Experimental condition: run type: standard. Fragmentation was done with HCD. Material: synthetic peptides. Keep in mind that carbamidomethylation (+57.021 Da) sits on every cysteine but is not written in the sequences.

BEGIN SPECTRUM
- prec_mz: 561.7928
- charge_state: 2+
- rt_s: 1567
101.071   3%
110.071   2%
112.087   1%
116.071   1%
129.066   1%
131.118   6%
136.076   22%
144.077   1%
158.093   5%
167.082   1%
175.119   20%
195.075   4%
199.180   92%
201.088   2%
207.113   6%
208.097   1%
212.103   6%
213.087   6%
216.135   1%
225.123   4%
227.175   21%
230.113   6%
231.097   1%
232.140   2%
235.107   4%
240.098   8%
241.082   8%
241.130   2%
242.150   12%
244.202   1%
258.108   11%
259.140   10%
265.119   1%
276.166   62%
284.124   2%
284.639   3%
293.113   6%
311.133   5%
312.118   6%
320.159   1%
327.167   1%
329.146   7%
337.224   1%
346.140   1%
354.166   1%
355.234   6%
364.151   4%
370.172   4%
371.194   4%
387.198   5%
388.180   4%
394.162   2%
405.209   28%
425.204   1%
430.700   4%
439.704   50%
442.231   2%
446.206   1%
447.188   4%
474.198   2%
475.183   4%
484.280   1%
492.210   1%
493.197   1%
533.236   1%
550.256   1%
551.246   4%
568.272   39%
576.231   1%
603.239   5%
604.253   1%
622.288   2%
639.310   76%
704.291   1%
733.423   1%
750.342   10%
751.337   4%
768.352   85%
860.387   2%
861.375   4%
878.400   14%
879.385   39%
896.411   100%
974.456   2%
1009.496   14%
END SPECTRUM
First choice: LLQEAYETR
Match confidence: near certain
PTMs: none
Calculated monoisotopic mass: 1121.5717 Da
Error: -0.6 ppm
Backbone bonds with an ion: 8 of 8
Assignments:
y1 +R	175.119
y2 +T	276.166
y3 +E	405.209
y4 +Y	568.272
y4^2	284.639
y5 +A	639.310
y5^2	320.159
y6 +E	768.352
y7 +Q	896.411
y8 +L	1009.496
b2 +LL	227.175
b3 +Q	355.234
b4 +E	484.280
y1-17	158.093
y2-17	259.140
y3-18	387.198
y3-17	388.180
y4-18	550.256
y4-17	551.246
y5-17	622.288
y6-18	750.342
y7-18	878.400
y7-17	879.385
y7-18^2	439.704
b3-18	337.224
a2	199.180
internal-EA	201.088
internal-AY-28	207.113
internal-ET-18	213.087
internal-QE-28	230.113
internal-ET	231.097
internal-AY	235.107
internal-QE-18	240.098
internal-LQ	242.150
internal-QE	258.108
internal-YE-28	265.119
internal-YE	293.113
internal-QEA-18	311.133
internal-QEA	329.146
internal-EAY-18	346.140
internal-EAY	364.151
internal-LQE	371.194
internal-YET	394.162
internal-LQEA	442.231
internal-QEAY	492.210
internal-EAYE	493.197
imm. Q	101.071
imm. R-17	112.087
imm. Y	136.076